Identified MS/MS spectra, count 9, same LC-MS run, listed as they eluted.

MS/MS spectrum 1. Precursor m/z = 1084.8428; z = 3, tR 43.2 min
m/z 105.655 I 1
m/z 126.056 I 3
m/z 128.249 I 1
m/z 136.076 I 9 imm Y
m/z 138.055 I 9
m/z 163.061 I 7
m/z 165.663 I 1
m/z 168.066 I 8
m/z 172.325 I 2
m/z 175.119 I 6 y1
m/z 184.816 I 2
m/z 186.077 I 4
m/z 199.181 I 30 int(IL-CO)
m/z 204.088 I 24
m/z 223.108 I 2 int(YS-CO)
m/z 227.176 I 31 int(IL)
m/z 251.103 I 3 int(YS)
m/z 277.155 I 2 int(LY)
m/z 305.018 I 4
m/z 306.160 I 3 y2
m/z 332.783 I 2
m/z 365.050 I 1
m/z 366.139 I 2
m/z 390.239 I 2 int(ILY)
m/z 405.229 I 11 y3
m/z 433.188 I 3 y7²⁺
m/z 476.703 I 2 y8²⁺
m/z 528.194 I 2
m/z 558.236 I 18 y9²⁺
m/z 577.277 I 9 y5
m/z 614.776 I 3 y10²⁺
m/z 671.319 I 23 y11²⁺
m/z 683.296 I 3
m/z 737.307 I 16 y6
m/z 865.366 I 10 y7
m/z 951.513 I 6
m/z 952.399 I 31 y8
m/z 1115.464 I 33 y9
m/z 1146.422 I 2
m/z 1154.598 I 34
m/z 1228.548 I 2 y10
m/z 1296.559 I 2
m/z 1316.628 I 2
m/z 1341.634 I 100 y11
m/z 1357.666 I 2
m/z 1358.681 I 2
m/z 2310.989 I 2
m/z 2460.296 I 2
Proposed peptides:
#1 (+42.01)-EFKEAFQLFDRTGDGKILYSQC(+57.02)GDVMR, 0.90
Precursor error: -9.6 ppm | Cleavages seen: 10 of 26 | Species: Homo sapiens | Order not fixed by the main ion series: E1-K16, G23-D24

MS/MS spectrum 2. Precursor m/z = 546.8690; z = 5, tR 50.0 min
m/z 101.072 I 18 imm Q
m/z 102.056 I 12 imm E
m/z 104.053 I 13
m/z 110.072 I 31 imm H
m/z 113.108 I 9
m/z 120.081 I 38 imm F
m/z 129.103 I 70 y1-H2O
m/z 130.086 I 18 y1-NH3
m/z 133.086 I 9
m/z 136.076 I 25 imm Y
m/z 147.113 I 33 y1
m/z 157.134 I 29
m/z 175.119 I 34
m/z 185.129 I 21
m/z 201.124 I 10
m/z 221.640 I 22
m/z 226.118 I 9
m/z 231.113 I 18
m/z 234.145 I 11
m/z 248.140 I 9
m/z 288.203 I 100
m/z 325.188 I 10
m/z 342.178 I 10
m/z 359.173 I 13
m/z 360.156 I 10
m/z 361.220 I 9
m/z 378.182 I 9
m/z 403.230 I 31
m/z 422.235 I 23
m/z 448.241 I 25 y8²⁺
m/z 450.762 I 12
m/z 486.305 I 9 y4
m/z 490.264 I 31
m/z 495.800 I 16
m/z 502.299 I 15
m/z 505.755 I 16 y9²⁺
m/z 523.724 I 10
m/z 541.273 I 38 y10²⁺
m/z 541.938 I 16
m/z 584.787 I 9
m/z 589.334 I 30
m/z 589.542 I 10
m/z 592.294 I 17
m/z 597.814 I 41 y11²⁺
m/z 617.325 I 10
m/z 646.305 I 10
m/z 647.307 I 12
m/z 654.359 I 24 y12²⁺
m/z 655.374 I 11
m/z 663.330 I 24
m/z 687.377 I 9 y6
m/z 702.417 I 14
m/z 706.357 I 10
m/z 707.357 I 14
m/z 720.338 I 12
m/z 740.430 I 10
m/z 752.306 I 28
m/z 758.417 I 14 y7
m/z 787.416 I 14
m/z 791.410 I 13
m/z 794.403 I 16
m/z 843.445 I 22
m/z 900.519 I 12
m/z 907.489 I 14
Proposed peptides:
#1 (+42.01)-EAAYGKQFTPC(+57.02)QLLADHANSPNKK, 0.90
Precursor error: -5.3 ppm | Cleavages seen: 9 of 23 | Species: Homo sapiens | Order not fixed by the main ion series: E1-Q12, N19-S20, P21-K23

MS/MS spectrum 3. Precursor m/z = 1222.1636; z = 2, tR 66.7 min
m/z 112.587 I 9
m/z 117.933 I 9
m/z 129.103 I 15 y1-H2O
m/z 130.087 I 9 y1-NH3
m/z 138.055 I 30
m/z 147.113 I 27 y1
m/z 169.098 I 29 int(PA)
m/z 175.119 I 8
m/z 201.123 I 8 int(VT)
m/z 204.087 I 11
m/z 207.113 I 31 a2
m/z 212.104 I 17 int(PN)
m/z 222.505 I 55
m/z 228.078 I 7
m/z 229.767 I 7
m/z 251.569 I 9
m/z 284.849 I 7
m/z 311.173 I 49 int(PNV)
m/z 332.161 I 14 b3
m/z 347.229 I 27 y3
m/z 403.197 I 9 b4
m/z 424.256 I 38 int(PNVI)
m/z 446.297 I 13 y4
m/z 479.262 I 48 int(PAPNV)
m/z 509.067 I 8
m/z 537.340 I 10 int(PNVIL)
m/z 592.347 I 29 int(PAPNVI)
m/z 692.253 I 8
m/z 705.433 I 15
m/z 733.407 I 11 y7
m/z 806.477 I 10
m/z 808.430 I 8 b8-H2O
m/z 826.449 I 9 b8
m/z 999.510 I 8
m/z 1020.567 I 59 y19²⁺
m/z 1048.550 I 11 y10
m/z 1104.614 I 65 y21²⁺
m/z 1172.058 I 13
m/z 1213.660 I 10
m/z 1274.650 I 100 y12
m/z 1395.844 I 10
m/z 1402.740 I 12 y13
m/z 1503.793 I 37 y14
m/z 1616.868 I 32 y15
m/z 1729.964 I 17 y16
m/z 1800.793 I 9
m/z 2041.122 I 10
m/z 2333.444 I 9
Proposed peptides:
#1 SFPAPNVILTKPEVSEGTEVTVK as its M+1 isotope, 0.90
Cleavages seen: 13 of 22 | Species: Homo sapiens | Order not fixed by the main ion series: S1-F2, P5-V7, P12-E13, V14-E16, G17-E19, T21-V22

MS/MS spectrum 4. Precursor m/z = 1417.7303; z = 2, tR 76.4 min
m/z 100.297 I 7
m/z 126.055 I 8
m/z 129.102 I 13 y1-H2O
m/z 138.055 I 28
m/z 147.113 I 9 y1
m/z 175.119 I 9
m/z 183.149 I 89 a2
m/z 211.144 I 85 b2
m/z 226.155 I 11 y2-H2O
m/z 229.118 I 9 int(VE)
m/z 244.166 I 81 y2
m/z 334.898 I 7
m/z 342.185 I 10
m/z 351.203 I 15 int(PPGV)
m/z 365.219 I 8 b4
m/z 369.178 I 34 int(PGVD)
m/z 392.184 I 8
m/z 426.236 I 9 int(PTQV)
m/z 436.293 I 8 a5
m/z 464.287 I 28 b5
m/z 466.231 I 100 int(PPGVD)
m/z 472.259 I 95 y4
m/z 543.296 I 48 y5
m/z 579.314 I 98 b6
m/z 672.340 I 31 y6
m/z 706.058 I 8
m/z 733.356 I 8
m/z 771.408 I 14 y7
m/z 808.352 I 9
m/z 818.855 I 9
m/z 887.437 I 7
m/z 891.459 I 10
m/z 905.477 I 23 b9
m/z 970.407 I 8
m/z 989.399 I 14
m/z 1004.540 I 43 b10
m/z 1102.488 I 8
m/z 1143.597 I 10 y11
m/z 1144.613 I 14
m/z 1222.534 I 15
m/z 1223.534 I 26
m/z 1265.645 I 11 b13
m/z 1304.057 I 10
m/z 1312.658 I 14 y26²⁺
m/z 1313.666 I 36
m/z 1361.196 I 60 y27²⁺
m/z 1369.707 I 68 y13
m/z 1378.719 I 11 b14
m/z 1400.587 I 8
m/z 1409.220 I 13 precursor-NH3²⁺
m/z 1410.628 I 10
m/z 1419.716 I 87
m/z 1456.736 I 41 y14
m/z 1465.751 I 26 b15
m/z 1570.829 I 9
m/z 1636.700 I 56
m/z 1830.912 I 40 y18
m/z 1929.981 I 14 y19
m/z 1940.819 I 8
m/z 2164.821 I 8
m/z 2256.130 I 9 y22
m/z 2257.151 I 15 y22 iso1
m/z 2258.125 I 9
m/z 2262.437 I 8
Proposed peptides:
#1 LPPGVDPTQVSSSLSPEGTLTVEAPMPK, 0.99
Precursor error: +1.5 ppm | Cleavages seen: 17 of 27 | Species: Homo sapiens | Order not fixed by the main ion series: P3-G4, P7-Q9, P16-E17, G18-T21, P25-M26

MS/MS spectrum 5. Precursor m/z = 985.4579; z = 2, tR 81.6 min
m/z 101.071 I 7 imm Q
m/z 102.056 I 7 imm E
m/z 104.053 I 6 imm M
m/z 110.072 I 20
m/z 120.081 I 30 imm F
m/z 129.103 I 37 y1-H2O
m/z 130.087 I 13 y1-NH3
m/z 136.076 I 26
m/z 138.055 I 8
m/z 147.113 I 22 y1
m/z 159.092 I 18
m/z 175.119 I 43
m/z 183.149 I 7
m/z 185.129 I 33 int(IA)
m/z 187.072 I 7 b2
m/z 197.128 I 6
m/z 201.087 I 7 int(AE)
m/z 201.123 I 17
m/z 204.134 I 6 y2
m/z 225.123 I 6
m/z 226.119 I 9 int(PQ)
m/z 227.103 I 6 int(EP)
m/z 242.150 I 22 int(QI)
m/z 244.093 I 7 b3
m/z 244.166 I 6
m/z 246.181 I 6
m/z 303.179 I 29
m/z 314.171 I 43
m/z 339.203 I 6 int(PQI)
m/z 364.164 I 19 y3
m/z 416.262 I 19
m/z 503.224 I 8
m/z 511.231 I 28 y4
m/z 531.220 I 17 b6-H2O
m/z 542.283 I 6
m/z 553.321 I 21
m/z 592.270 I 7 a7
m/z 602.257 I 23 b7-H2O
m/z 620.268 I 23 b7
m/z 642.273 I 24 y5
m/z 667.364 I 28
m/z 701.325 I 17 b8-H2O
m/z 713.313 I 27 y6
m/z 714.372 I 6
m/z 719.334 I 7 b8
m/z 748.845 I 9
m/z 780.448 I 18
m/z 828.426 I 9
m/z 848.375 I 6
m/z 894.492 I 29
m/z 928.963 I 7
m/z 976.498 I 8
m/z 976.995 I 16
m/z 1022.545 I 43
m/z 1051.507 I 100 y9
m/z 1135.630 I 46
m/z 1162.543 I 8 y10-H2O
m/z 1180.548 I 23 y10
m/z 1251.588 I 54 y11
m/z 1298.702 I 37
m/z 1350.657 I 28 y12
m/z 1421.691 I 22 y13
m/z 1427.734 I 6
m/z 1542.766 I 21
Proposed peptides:
#1 N(+0.98)AGTGFAVAEPQIAMFC(+57.02)GK, 0.99
Precursor error: -3.1 ppm | Cleavages seen: 13 of 18 | Species: Homo sapiens | Order not fixed by the main ion series: N1-A2, T4-F6, P11-I13

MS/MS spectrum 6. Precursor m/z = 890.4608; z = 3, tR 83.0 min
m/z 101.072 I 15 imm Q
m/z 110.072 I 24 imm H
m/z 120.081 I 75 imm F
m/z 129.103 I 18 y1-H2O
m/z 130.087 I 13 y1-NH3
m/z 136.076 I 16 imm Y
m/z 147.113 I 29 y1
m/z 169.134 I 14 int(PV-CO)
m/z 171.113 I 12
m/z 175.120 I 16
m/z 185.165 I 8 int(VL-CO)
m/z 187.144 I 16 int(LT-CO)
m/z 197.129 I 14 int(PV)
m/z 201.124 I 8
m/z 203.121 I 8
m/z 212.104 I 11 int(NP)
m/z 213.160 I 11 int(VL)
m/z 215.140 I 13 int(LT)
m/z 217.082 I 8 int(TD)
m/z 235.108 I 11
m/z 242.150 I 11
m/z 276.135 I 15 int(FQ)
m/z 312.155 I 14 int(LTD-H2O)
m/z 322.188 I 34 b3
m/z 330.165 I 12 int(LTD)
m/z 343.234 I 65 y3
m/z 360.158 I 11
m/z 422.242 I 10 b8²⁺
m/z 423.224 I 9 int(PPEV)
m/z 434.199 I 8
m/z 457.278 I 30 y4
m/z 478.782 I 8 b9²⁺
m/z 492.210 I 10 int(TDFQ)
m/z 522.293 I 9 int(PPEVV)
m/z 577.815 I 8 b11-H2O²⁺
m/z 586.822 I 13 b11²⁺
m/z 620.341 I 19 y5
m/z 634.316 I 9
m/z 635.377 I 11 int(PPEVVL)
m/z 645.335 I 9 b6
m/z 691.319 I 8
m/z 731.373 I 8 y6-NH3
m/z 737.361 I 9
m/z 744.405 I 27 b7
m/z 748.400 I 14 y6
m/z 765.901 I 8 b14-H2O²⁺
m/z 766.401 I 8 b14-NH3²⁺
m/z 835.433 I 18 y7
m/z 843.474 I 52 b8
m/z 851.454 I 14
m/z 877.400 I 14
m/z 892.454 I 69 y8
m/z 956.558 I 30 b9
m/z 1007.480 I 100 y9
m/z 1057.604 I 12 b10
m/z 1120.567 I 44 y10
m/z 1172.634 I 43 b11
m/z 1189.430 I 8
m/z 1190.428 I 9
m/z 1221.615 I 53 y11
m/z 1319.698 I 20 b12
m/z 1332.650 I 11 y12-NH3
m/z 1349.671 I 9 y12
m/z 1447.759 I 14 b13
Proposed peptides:
#1 LAHPPEVVLTDFQTLDGSQYNPVK as its M+1 isotope, 0.90
Cleavages seen: 18 of 23 | Species: Homo sapiens | Order not fixed by the main ion series: L1-H3, P4-E6, P22-V23

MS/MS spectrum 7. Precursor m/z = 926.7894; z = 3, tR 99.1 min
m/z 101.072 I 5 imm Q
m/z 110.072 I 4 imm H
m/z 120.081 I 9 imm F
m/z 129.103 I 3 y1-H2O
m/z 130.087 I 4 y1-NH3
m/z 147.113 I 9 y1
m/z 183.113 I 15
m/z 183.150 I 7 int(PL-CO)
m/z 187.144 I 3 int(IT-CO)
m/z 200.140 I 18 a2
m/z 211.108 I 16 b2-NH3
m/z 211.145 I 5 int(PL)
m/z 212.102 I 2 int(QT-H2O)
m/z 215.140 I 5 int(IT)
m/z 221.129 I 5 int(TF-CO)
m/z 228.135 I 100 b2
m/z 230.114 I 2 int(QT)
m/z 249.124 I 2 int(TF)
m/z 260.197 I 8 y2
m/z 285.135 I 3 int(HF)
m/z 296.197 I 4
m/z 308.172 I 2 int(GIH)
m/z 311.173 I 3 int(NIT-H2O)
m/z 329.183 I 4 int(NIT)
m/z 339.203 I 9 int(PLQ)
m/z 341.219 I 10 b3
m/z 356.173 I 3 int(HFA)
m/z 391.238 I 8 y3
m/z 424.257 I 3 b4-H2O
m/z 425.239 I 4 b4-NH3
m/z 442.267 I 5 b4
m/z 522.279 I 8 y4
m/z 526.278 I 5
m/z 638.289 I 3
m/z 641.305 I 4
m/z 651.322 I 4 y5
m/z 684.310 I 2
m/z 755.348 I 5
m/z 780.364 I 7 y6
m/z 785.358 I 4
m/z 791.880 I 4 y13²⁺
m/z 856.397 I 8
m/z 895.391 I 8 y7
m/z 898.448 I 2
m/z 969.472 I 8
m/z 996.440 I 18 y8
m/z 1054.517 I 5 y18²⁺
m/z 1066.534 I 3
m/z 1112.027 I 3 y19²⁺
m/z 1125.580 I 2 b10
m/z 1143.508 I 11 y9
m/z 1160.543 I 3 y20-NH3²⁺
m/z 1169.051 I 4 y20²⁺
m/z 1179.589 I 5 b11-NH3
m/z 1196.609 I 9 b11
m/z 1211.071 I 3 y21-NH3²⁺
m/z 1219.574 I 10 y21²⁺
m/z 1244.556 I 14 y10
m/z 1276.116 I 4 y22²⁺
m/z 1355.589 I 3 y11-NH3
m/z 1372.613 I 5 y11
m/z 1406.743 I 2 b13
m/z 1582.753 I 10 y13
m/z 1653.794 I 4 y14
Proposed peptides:
#1 LNITNN(+0.98)GIHFAPLQTFTDEEMMIK, 0.98
Precursor error: +2.1 ppm | Cleavages seen: 18 of 23 | Species: Homo sapiens | Order not fixed by the main ion series: L1-N2, G7-F10, P12-L13

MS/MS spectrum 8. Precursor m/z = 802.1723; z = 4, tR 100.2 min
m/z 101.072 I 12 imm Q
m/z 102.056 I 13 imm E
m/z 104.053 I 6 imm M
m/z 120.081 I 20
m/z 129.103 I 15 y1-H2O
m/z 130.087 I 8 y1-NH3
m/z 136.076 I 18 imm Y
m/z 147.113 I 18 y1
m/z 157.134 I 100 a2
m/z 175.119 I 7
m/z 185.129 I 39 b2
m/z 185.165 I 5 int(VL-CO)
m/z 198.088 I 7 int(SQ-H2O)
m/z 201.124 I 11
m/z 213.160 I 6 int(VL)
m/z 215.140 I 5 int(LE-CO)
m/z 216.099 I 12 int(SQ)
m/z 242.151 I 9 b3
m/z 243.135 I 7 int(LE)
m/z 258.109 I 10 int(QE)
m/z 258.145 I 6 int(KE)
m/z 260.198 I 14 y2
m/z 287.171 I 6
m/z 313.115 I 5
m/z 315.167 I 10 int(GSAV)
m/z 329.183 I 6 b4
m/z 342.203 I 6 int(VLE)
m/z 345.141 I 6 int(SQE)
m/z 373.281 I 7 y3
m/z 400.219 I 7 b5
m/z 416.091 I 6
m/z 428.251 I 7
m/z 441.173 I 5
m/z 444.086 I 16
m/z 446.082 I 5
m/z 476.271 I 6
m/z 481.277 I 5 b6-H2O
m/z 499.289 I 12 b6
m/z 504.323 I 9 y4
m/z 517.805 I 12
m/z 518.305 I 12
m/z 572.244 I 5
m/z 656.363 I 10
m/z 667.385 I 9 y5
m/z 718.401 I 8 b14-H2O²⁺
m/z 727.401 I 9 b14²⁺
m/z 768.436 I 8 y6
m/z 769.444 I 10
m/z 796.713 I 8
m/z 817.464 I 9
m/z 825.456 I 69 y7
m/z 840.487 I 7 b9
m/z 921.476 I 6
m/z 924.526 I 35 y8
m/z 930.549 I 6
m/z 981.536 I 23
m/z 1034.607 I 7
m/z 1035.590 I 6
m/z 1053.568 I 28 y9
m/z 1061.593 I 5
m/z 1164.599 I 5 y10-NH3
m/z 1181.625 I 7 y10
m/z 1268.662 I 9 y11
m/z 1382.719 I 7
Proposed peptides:
#1 AIGSAVLEVIKEENLQENSQEVGTYMLLK, 0.99
Precursor error: +0.4 ppm | Cleavages seen: 18 of 28 | Species: Homo sapiens | Order not fixed by the main ion series: A1-I2, L7-V9, I10-N14, L15-N18
Probable co-eluting peptide: FSHGQQNSAADLSMLVLESLEK/3 at m/z 802.07, with 476.271 y4, 817.464 y7, 930.549 y8, 1061.593 y9

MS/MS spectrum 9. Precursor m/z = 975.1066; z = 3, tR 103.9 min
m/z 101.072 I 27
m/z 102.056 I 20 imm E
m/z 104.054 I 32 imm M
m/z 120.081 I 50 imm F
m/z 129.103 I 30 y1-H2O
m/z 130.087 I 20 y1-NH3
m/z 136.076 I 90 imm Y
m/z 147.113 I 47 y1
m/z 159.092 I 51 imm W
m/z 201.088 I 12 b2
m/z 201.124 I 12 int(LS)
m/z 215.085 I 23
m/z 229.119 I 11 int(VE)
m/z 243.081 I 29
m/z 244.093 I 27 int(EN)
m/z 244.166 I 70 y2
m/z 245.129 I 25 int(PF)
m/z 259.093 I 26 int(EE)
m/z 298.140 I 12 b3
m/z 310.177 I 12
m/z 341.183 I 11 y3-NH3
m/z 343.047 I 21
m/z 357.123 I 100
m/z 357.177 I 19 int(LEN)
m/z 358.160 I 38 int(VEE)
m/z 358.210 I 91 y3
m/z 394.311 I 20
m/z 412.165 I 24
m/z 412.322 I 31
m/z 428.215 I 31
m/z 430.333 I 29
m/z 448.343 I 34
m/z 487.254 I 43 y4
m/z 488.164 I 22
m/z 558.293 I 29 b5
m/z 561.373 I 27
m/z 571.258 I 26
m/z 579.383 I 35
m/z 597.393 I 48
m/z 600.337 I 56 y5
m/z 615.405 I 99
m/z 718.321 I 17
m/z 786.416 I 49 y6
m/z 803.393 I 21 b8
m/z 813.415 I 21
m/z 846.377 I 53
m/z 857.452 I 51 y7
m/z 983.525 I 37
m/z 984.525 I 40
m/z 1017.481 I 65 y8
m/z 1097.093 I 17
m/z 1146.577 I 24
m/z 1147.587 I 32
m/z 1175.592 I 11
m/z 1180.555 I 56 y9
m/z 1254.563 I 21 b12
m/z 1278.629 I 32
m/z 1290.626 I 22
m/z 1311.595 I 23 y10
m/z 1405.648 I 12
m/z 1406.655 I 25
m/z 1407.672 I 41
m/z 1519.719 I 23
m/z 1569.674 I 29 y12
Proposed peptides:
#1 AEPFLSGTSSNYVEEMYC(+57.02)AWLENPK as its M+1 isotope, 0.90
Cleavages seen: 16 of 24 | Species: Homo sapiens | Order not fixed by the main ion series: A1-E2, F4-L5, S6-T8, S9-Y12

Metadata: The sample derives from Homo sapiens. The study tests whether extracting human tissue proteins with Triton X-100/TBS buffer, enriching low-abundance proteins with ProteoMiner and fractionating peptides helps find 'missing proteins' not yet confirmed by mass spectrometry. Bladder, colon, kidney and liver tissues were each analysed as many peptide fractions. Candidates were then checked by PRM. Conditions of this sample: material: kidney tissue; method: LC-MS/MS, Q Exactive HF. Fragmentation used: HCD.